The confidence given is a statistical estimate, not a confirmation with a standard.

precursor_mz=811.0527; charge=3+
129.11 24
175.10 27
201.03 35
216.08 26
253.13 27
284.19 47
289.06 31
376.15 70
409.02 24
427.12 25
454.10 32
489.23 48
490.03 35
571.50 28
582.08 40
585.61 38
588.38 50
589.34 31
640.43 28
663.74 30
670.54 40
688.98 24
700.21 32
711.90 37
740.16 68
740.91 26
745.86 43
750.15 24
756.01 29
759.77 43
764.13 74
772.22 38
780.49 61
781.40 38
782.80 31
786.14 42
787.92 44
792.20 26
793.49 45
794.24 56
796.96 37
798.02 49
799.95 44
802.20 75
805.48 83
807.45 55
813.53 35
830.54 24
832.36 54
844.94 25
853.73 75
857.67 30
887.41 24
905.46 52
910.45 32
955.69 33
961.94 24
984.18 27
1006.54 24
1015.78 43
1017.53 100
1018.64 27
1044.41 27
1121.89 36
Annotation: 175.10 is y1+ +R, 289.06 is y2+ +N, 376.15 is y3+ +S, 489.23 is y4+ +L, 588.38 is y5+ +V, 1017.53 is y9+, 764.13 is y14++, 905.46 is b10+, 857.67 is b18++, 427.12 is b6-H2O+, 887.41 is b10-H2O+, 792.20 is b9+ or b17-H2O++, 1018.64 is y9+ isotope
Leading candidate: GDGSGAMTDLPEGILGENEVLSNR (confidence 0.90)
Modified residues: none; Elemental formula: C99H163N29O40S; Error: +1.2 ppm; Share of listed intensity explained: 23%; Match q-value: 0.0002; Measured neutral mass: 2430.136 Da; Order taken from the database: G1-L10, P11-L15, G16-N18

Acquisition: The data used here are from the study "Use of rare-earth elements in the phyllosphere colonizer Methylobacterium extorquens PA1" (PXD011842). Taxonomy: Methylorubrum extorquens PA1. Experimental condition: strain: PA1; material: bacterial cells; setting: in planta (Arabidopsis thaliana phyllosphere). The proteins had been digested by trypsin. Fragment spectra were generated by HCD and measured on Orbitrap Fusion. Fragment tolerance: 0.5 m/z.